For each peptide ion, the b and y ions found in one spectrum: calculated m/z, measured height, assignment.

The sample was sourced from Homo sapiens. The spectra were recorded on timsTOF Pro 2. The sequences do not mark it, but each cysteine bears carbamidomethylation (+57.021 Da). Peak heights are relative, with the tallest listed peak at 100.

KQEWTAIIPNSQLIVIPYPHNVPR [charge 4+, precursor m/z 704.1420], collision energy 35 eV
• mz 490.259 abund 96 <y8^2>
• mz 652.877 abund 41 <y11^2>
• mz 719.395 abund 39 <y6>
• mz 744.367 abund 29 <b6>
• mz 857.452 abund 48 <b7>
• mz 970.536 abund 47 <b8>
• mz 979.055 abund 100 <y17^2>
• mz 979.511 abund 64 <y8>
• mz 1067.588 abund 53 <b9>

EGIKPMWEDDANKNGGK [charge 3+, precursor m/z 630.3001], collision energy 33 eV
• mz 375.199 abund 96 <y4>
• mz 656.344 abund 83 <b6>
• mz 688.374 abund 100 <y7>
• mz 795.372 abund 73 <y14^2>
• mz 803.401 abund 88 <y8>
• mz 842.423 abund 64 <b7>
• mz 918.428 abund 51 <y9>
• mz 1047.470 abund 61 <y10>
• mz 1201.519 abund 63 <b10>

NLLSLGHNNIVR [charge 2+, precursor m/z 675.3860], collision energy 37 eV
• mz 274.187 abund 100 <y2>
• mz 341.218 abund 64 <b3>
• mz 428.250 abund 55 <b4>
• mz 501.314 abund 39 <y4>
• mz 615.357 abund 45 <y5>
• mz 735.415 abund 47 <b7>
• mz 752.416 abund 60 <y6>
• mz 809.438 abund 75 <y7>
• mz 922.522 abund 16 <y8>
• mz 963.501 abund 41 <b9>
• mz 1009.554 abund 45 <y9>
• mz 1076.585 abund 71 <b10>
• mz 1122.638 abund 41 <y10>

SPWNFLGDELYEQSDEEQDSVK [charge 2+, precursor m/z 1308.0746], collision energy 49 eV
• mz 333.213 abund 61 <y3>
• mz 485.214 abund 47 <b4>
• mz 576.299 abund 89 <y5>
• mz 705.341 abund 31 <y6>
• mz 745.367 abund 54 <b6>
• mz 802.388 abund 30 <b7>
• mz 834.384 abund 78 <y7>
• mz 949.411 abund 39 <y8>
• mz 1046.458 abund 53 <b9>
• mz 1159.542 abund 56 <b10>
• mz 1164.501 abund 100 <y10>
• mz 1293.544 abund 63 <y11>
• mz 1322.605 abund 56 <b11>
• mz 1456.607 abund 23 <y12>
• mz 1579.706 abund 36 <b13>

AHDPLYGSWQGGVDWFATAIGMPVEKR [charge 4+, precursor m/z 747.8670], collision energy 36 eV
• mz 303.214 abund 100 <y2>
• mz 531.325 abund 74 <y4>
• mz 534.267 abund 55 <b5>
• mz 551.308 abund 52 <y10^2>
• mz 754.352 abund 69 <b7>
• mz 759.418 abund 78 <y6>
• mz 816.440 abund 69 <y7>
• mz 841.384 abund 68 <b8>
• mz 917.469 abund 80 <y17^2>
• mz 929.524 abund 59 <y8>
• mz 1027.463 abund 81 <b9>
• mz 1172.646 abund 55 <y11>

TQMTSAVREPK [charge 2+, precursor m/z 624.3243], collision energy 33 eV
• mz 230.114 abund 64 <b2>
• mz 244.166 abund 28 <y2>
• mz 361.154 abund 11 <b3>
• mz 549.234 abund 53 <b5>
• mz 699.415 abund 100 <y6>
• mz 786.447 abund 35 <y7>
• mz 875.440 abund 68 <b8>
• mz 887.495 abund 43 <y8>
• mz 1004.483 abund 85 <b9>
• mz 1018.535 abund 77 <y9>
• mz 1101.536 abund 41 <b10>

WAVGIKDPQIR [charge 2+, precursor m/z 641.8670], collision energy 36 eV
• mz 414.214 abund 60 <b4>
• mz 513.314 abund 21 <y4>
• mz 628.341 abund 46 <y5>
• mz 756.436 abund 67 <y6>
• mz 770.420 abund 100 <b7>
• mz 869.520 abund 61 <y7>
• mz 926.542 abund 30 <y8>
• mz 1025.610 abund 7 <y9>

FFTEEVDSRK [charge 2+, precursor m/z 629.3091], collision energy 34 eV
• mz 295.144 abund 100 <b2>
• mz 390.246 abund 82 <y3>
• mz 396.192 abund 22 <b3>
• mz 505.273 abund 58 <y4>
• mz 604.341 abund 42 <y5>
• mz 733.384 abund 33 <y6>
• mz 753.345 abund 79 <b6>
• mz 862.427 abund 65 <y7>
• mz 868.372 abund 67 <b7>
• mz 963.474 abund 94 <y8>
• mz 1110.543 abund 48 <y9>

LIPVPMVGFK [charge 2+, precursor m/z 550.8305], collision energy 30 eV
• mz 294.181 abund 31 <y2>
• mz 324.228 abund 30 <b3>
• mz 351.203 abund 26 <y3>
• mz 450.271 abund 35 <y4>
• mz 581.312 abund 26 <y5>
• mz 678.364 abund 100 <y6>
• mz 777.433 abund 28 <y7>
• mz 874.486 abund 53 <y8>

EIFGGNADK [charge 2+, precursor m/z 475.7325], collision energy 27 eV
• mz 333.177 abund 38 <y3>
• mz 447.224 abund 100 <b4>
• mz 504.241 abund 65 <y5>
• mz 504.245 abund 39 <b5>
• mz 561.263 abund 87 <y6>
• mz 708.331 abund 84 <y7>

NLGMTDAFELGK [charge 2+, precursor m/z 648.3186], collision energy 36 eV
• mz 228.134 abund 33 <b2>
• mz 285.156 abund 66 <b3>
• mz 317.218 abund 46 <y3>
• mz 416.196 abund 54 <b4>
• mz 593.329 abund 39 <y5>
• mz 664.366 abund 48 <y6>
• mz 779.393 abund 32 <y7>
• mz 880.441 abund 64 <y8>
• mz 1011.482 abund 36 <y9>
• mz 1068.503 abund 100 <y10>

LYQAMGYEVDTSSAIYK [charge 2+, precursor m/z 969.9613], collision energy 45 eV
• mz 277.155 abund 89 <b2>
• mz 310.176 abund 69 <y2>
• mz 405.213 abund 72 <b3>
• mz 476.250 abund 93 <b4>
• mz 581.329 abund 27 <y5>
• mz 607.291 abund 100 <b5>
• mz 664.312 abund 38 <b6>
• mz 668.361 abund 50 <y6>
• mz 769.409 abund 59 <y7>
• mz 827.376 abund 35 <b7>
• mz 884.436 abund 53 <y8>
• mz 956.418 abund 45 <b8>
• mz 983.504 abund 13 <y9>
• mz 1055.487 abund 20 <b9>
• mz 1112.547 abund 43 <y10>
• mz 1275.610 abund 11 <y11>
• mz 1332.632 abund 50 <y12>
• mz 1463.672 abund 42 <y13>

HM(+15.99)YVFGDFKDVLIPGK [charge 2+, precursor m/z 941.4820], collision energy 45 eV
• mz 301.187 abund 57 <y3>
• mz 547.233 abund 100 <b4>
• mz 626.424 abund 90 <y6>
• mz 694.302 abund 77 <b5>
• mz 866.350 abund 35 <b7>
• mz 1188.662 abund 71 <y11>